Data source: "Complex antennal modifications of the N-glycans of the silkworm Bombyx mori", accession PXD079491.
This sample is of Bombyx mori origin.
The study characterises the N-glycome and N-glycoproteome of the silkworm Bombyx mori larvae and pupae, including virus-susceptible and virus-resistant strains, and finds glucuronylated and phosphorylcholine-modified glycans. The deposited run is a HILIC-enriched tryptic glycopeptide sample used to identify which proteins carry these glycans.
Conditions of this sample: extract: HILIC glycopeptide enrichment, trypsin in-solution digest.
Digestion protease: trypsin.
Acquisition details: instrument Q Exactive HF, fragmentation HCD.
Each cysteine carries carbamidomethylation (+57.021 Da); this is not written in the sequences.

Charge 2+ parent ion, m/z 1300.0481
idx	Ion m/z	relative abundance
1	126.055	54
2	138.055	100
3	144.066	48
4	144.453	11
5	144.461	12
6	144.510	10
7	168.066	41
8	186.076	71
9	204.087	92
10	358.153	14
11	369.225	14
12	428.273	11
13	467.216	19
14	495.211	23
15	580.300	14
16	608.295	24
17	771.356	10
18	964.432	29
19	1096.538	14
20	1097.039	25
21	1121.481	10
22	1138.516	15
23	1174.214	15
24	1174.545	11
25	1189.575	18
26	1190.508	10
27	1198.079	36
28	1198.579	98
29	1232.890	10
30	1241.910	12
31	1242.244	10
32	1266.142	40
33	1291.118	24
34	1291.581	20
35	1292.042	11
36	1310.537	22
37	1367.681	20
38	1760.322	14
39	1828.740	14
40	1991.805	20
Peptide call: YGHHIYSTQSDGSSDGGYCGTPPR
Estimated probability: 90%
Molecular formula: C109H155N33O40S | Calculated mass: 2598.0830 Da | Mass error: -0.5 ppm | Share of listed intensity explained: 20% | Cleavages seen: 7 of 23 | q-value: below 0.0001
Peak assignments: [(358.153, "b3"), (369.225, "y3"), (467.216, "a4"), (495.211, "b4"), (580.300, "a5"), (608.295, "b5"), (771.356, "b6"), (964.432, "y9"), (1121.481, "y21 2+"), (1310.537, "y13"), (1828.740, "y18"), (1991.805, "y19")]